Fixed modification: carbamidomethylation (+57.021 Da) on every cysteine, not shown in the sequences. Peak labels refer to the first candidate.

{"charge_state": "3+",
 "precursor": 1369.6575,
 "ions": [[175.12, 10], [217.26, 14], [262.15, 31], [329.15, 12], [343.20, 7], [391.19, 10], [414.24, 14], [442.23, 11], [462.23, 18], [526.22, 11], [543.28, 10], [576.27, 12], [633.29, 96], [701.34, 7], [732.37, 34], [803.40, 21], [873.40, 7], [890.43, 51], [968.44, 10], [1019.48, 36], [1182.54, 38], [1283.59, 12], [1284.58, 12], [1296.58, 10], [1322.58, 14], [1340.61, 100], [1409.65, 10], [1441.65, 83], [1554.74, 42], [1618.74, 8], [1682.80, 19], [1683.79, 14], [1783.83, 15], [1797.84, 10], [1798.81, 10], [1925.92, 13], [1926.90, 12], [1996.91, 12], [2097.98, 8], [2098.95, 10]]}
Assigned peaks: 175.12 is y1 | 262.15 is y2 | 732.37 is b12^2 | 1322.58 is y24^2 | 1340.61 is b23^2 | 1409.65 is y13-NH3 or b24-H2O^2
Putative peptide: WGDWRPHLAMVLSNLNNNMDVESRTM[Oxidation]ATMGDTLASR selected as M+1
Probability correct: 35%
Other contenders: anything else (confidence 65%)

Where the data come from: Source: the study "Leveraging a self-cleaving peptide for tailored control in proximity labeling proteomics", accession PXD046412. Sample origin: Homo sapiens. The study tests a T2A self-cleaving peptide and a non-cleavable mutant as matched controls for TurboID proximity labeling, so that the protein of interest is present in both experimental and control setups. It is applied to find interactors of the glucocorticoid receptor and the SARS-CoV-2 nucleocapsid and NSP7 proteins in doxycycline-inducible human cells. Sample conditions: material: cells; extract: streptavidin pull-down of biotinylated proteins. Digest: trypsin. Source instrument: Q Exactive HF. Fragments were measured at unit resolution, so match them within 0.5 m/z.